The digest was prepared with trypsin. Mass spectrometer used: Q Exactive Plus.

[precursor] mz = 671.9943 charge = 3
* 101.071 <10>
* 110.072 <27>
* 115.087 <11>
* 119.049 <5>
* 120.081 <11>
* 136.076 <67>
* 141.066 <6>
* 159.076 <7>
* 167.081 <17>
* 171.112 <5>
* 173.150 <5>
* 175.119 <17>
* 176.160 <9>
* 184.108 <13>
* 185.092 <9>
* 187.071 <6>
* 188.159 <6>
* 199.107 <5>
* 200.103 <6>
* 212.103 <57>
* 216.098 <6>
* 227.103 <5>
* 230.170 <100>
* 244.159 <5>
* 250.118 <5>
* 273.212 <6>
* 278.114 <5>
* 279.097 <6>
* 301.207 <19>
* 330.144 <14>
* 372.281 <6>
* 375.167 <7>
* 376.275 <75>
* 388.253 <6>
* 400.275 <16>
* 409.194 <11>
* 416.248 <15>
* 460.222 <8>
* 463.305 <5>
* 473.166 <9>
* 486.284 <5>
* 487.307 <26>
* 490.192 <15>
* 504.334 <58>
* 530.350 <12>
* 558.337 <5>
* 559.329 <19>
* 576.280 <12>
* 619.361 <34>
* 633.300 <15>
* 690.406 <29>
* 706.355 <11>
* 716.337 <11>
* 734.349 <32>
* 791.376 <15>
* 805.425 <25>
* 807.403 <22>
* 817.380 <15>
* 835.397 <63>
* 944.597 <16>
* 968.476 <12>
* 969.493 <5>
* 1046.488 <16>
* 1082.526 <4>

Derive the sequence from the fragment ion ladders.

The precursor at m/z 671.9943, charge 3+, has a neutral mass of 2012.961 Da.

y series, C-terminal residue first, counted from water plus a proton (19.018):
y1 376.275: +357.257 = K(+229.16)
y2 504.334: +128.059 = Q
y3 619.361: +115.027 = D
y ion 805.425: +186.064 = a gap that fits W, or A + D, or E + G (order open)
y ion 1082.526: +277.101 = a gap that fits N + Y (order open)
Gap from the last y ion to MH+: 931.44 = residues not identified by this step

The b series goes from the N-terminus, and its starting value is a proton (1.007):
b1 416.248: +415.241 = W with the terminal +229.16
b2 576.280: +160.032 = C(+57.02)
b3 633.300: +57.020 = G
b4 734.349: +101.049 = T
b5 835.397: +101.048 = T
b7 1046.488: +211.091 = a gap that fits N + P (order open)

Given the precursor mass, the b ion at 835.397 and the y ion at 1082.526 break bonds that are 97.05 apart: P
Given the precursor mass, the b ion at 1046.488 and the y ion at 1082.526 break bonds that are 114.04 apart: N
Given the precursor mass, the b ion at 1046.488 and the y ion at 805.425 break bonds that are 163.06 apart: Y

These steps get as far as (tmt)-WC(cam)GTTPNY(186.064 Da)DQK(tmt), leaving the gaps open.

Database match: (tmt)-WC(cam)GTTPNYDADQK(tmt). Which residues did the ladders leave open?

186.064 = DA (calculated 186.064)
Calculated mass 2012.967 Da; observed 2012.961 Da.

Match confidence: almost certain, 99%
Peak identities: 101.071 (Imm-Q); 136.076 (Imm-Y); 141.066 (GT-18 internal); 159.076 (GT internal); 171.112 (TP-28 internal); 184.108 (PN-28 internal); 187.071 (DA internal); 199.107 (TP internal); 212.103 (PN internal); 230.170 (tag ion); 244.159 (y2-17^2+); 250.118 (NY-28 internal); 278.114 (NY internal); 279.097 (YD internal); 375.167 (PNY internal); 376.275 (y1); 388.253 (a1); 416.248 (b1); 487.307 (y2-17); 490.192 (PNYD internal); 504.334 (y2); 576.280 (b2); 619.361 (y3); 633.300 (b3); 706.355 (a4); 716.337 (b4-18); 734.349 (b4); 805.425 (y5); 807.403 (a5); 817.380 (b5-18); 835.397 (b5); 1046.488 (b7); 1082.526 (y7)